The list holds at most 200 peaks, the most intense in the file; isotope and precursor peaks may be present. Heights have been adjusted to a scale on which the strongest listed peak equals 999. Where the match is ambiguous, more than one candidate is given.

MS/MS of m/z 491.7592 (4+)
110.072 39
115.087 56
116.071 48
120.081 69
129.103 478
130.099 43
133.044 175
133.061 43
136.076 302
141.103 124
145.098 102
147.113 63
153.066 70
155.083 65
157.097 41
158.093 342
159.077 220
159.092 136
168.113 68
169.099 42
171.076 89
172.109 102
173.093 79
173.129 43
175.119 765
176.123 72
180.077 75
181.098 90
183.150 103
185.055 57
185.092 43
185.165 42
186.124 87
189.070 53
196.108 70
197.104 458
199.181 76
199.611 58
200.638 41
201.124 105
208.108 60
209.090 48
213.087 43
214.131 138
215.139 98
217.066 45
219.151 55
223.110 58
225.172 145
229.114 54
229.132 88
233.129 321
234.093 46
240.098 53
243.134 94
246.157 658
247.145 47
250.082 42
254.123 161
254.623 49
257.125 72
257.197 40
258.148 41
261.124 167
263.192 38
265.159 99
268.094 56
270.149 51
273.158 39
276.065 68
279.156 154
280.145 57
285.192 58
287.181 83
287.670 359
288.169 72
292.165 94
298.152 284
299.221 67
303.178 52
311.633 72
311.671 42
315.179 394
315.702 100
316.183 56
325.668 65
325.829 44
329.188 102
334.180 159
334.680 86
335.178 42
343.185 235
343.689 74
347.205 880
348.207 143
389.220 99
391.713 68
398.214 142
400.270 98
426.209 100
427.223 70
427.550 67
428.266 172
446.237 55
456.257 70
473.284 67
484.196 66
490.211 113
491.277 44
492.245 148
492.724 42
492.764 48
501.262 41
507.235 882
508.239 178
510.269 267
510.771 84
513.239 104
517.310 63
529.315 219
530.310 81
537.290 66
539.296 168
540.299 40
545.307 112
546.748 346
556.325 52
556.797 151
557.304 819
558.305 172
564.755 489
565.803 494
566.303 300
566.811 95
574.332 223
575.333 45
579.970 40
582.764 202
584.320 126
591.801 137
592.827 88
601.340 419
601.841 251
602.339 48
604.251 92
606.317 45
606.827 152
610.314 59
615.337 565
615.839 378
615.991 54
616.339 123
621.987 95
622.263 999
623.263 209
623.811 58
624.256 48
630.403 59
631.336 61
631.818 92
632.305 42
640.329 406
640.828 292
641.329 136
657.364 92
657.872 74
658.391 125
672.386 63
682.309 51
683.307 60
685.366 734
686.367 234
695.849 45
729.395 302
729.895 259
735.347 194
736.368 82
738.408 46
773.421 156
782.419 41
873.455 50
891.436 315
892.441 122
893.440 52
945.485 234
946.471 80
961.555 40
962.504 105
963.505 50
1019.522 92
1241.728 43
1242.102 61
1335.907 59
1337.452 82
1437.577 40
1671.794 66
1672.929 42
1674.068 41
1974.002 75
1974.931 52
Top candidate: TGRLEQPYKGVIDC(+57.02)TAR (99%)
Modified residues: carbamidomethylation on C14 | Chemical formula: C83H138N26O27S | Calculated monoisotopic mass: 1962.9945 Da | Intensity explained: 64% | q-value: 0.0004 | Taxon: Mytilus galloprovincialis
Fragment matches:
* 129.103 = int GV-28
* 133.044 = Imm-C(cam)
* 136.076 = Imm-Y
* 145.098 = int TA-28
* 155.083 = int TA-18
* 157.097 = int GV
* 158.093 = b3^2
* 159.077 = b2
* 173.093 = int TA
* 175.119 = y1
* 176.123 = y1 iso1
* 186.124 = int KG
* 214.131 = int GR
* 215.139 = int LE-28
* 229.132 = y2-17
* 233.129 = int PY-28
* 243.134 = int LE
* 246.157 = y2
* 254.123 = y4^2
* 254.623 = y4^2 iso1
* 261.124 = int PY
* 270.149 = b5-18^2
* 276.065 = int DC(+57.02)
* 279.156 = b5^2
* 285.192 = int KGV
* 287.181 = a3
* 292.165 = int YK
* 298.152 = b3-17
* 311.633 = y5^2
* 315.179 = b3
* 316.183 = b3 iso1
* 334.180 = b6-18^2
* 334.680 = b6-18^2 iso1
* 335.178 = b6-18^2 iso2
* 343.185 = b6^2
* 343.689 = b6^2 iso1
* 347.205 = y3
* 348.207 = y3 iso1
* 389.220 = int PYK
* 391.713 = b7^2
* 400.270 = a4
* 427.223 = y11^3
* 428.266 = b4
* 456.257 = int GRLE
* 501.262 = y9-18^2
* 507.235 = y4
* 508.239 = y4 iso1
* 510.269 = y9^2
* 510.771 = y9^2 iso1
* 537.290 = b9^2
* 539.296 = b5-18
* 540.299 = b5-18 iso1
* 545.307 = int PYKGV
* 556.797 = b10-18^2
* 557.304 = b5
* 558.305 = b5 iso1
* 565.803 = b10^2
* 566.303 = b10^2 iso1
* 591.801 = y10^2
* 604.251 = y5-18
* 606.827 = b11-17^2
* 615.337 = b11^2
* 615.839 = b11^2 iso1
* 616.339 = b11^2 iso2
* 622.263 = y5
* 623.263 = y5 iso1
* 631.818 = y11-17^2
* 640.329 = y11^2
* 640.828 = y11^2 iso1
* 641.329 = y11^2 iso2
* 658.391 = int PYKGVI
* 685.366 = b6
* 686.367 = b6 iso1
* 695.849 = y12-17^2
* 729.395 = b13^2
* 729.895 = b13^2 iso1
* 735.347 = y6
* 782.419 = b7
* 891.436 = y8
* 892.441 = y8 iso1
* 893.440 = y8 iso2
* 945.485 = b8
* 1019.522 = y9

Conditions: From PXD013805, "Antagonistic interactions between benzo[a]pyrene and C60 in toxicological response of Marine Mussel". organism=Mytilus galloprovincialis. Sample conditions: material: digestive gland. Digestion: trypsin. The mass spectrometer was LTQ Orbitrap Velos.